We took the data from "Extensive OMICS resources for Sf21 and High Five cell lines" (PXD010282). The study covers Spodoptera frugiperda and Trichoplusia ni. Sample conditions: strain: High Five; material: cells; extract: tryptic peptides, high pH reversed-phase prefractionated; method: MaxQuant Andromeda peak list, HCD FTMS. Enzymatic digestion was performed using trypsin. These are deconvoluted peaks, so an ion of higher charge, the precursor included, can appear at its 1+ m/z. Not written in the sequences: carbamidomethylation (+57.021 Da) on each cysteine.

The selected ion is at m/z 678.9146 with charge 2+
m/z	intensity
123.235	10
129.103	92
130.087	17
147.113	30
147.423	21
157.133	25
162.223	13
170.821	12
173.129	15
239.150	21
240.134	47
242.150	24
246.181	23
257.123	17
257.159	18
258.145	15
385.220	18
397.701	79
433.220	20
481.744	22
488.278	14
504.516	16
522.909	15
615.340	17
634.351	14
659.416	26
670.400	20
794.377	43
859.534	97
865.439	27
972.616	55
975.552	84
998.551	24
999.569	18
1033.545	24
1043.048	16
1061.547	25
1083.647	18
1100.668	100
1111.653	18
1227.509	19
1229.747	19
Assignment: KQQISLATQLVK (near certain, 99%)
Modifications: none
Intensity explained: 53%
Bond coverage: 7 of 11
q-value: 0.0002
Identified fragments: y1-H2O = 129.103 | y1-NH3 = 130.087 | y1 = 147.113 | b2-H2O = 239.150 | b2-NH3 = 240.134 | internal QI = 242.150 | y2 = 246.181 | internal QQ = 257.123 | b2 = 257.159 | b3 = 385.220 | y6 = 659.416 | precursor-NH3++ = 670.400 | y8 = 859.534 | y9 = 972.616 | b9 = 998.551 | y10-NH3 = 1083.647 | y10 = 1100.668 | b10 = 1111.653